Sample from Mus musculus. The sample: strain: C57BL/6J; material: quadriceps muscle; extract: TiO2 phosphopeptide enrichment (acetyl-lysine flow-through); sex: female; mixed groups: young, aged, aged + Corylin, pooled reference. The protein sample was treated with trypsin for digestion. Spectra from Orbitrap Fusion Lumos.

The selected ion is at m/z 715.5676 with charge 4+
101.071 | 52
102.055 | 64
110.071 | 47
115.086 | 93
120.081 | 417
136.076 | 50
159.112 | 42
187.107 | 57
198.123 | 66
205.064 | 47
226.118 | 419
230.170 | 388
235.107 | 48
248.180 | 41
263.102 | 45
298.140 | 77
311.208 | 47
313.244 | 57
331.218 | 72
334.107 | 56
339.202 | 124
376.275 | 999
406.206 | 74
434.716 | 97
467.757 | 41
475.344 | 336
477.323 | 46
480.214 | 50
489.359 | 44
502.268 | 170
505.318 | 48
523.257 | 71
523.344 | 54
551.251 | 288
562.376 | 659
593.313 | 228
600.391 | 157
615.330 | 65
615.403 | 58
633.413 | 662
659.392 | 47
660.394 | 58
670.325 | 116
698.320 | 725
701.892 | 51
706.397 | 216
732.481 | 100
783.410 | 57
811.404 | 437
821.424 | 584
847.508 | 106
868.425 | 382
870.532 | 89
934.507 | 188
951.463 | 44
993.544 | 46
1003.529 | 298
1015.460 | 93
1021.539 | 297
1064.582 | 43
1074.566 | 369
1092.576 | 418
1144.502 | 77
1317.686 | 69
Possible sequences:
#1 [TMT6plex]-TC[Methylthio]AFLGM[Oxidation]EC[Methylthio]DNNNDFDVASVK[TMT6plex] 0.99
Mods: a TMT 6/10/11-plex tag on the N-terminus, methylthio (MMTS) blocking on C2, oxidation on M7, methylthio (MMTS) blocking on C9 and a TMT 6/10/11-plex tag on K21; Elemental formula: C113[13C]8H189N27[15N]2O40S5; Precursor error: -1.6 ppm; Intensity explained: 61%; Cleavages seen: 14 of 20; Source protein: E3 ubiquitin ligase Rnf157 (Rnf157, Q3TEL6); Location: 607-627; Taxon: Mus musculus; Residues whose order the peaks leave open: C9-F15
Fragment assignments: 102.055 immonium E, 120.081 immonium F, 159.112 SV-CO internal, 187.107 SV internal, 205.064 GM[Oxidation] internal, 230.170 intact tag, 235.107 DF-CO internal, 263.102 DF internal, 331.218 b1, 334.107 GM[Oxidation]E internal, 376.275 y1, 475.344 y2, 480.214 b2, 523.257 a3, 551.251 b3, 562.376 y3, 615.403 y4-H2O, 633.413 y4, 670.325 a4, 698.320 b4, 732.481 y5, 783.410 a5, 811.404 b5, 847.508 y6, 868.425 b6, 951.463 b7-CH4SO, 1015.460 b7, 1092.576 y8-NH3, 1144.502 b8